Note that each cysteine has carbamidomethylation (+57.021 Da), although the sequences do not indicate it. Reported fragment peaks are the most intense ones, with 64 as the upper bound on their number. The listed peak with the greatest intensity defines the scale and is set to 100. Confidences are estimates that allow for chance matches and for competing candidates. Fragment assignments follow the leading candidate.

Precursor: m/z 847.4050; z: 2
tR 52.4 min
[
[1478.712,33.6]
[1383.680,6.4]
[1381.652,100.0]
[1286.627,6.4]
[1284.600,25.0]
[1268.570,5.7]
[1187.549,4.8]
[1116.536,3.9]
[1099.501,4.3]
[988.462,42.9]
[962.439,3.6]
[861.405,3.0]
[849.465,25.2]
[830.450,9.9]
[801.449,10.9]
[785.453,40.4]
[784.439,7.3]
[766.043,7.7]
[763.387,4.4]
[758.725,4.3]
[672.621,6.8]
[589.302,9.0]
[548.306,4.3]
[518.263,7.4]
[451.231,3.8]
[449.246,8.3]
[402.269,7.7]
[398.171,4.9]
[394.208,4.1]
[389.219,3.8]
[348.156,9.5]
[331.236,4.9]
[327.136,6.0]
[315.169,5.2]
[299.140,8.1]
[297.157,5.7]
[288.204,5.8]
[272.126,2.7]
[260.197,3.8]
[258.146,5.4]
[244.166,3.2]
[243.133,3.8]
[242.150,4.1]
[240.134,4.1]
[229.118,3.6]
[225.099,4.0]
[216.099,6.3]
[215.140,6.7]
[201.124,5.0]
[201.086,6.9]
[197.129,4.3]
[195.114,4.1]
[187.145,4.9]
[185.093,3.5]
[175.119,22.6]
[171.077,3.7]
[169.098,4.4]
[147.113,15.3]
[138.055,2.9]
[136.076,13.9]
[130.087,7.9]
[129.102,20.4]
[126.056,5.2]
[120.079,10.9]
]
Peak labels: b3 at 216.099, y2-18 at 243.133, int(PAQ) at 297.157, int(PPAQ) at 394.208, y8 at 988.462, y9-17 at 1099.501, y9 at 1116.536, y10 at 1187.549, y11 at 1284.600, y12 at 1381.652, y13 at 1478.712
Top hit: SGAPPPAQPETERDEL [0.90]
Mods: none | Calculated monoisotopic mass: 1692.7955 Da | Precursor mass error: -0.0 ppm | Share of listed intensity explained: 37% | Bonds covered: 6 of 15 | From protein: Putative heat shock protein 70 (Hsp70) (G4V910) | Protein positions: 633-648 | Species: Schistosoma mansoni | Measured neutral mass: 1692.795 Da

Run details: The analysed material came from Schistosoma mansoni. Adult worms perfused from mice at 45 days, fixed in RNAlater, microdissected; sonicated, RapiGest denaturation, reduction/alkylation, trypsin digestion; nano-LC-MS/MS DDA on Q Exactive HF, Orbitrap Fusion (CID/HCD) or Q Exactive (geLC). Digestion of the proteins employed trypsin.